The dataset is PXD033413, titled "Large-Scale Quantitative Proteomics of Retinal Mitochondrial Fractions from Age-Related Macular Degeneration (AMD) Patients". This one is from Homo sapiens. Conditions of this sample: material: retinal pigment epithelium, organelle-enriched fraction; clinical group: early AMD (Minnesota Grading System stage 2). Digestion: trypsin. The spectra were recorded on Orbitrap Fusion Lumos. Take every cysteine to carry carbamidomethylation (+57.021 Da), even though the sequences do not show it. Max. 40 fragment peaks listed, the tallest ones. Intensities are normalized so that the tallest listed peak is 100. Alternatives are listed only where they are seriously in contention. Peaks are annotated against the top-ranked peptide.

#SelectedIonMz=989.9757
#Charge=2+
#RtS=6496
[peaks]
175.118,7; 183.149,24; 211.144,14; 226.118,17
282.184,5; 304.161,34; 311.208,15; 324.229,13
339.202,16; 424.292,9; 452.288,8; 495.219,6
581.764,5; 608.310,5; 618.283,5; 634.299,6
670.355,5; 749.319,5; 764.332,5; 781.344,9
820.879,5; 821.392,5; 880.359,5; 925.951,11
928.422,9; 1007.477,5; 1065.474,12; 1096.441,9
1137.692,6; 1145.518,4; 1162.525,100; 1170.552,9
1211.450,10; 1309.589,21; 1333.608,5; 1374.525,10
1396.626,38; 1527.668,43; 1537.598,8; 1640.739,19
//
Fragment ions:
y(1): 175.118
y(2): 304.161
y(5): 618.283
y(6): 781.344
y(7): 928.422
y(8): 1065.474
y(9): 1162.525
y(9)++: 581.764
y(10): 1309.589
y(11): 1396.626
y(12): 1527.668
y(12)++: 764.332
y(13): 1640.739
y(13)++: 820.879
y(15)++: 925.951
b(3): 226.118
b(4): 339.202
b(5): 452.288
b(7): 670.355
a(4): 311.208
a(5): 424.292
internal PI-CO: 183.149
internal PI: 211.144
internal PII: 324.229
Call: GAPIIMSFPHFYQADER
Estimated confidence: confident, 99%
Modified residues: none | Calculated mass: 1977.9407 Da | Intensity explained: 81% | Source protein: Lysosome membrane protein 2 (SCARB2, Q14108) | Protein's organism: Homo sapiens | Measured neutral mass: 1977.937 Da | Specificity: one end was not made by the enzyme | Stretches of unproven order: G1-A2, Q13-D15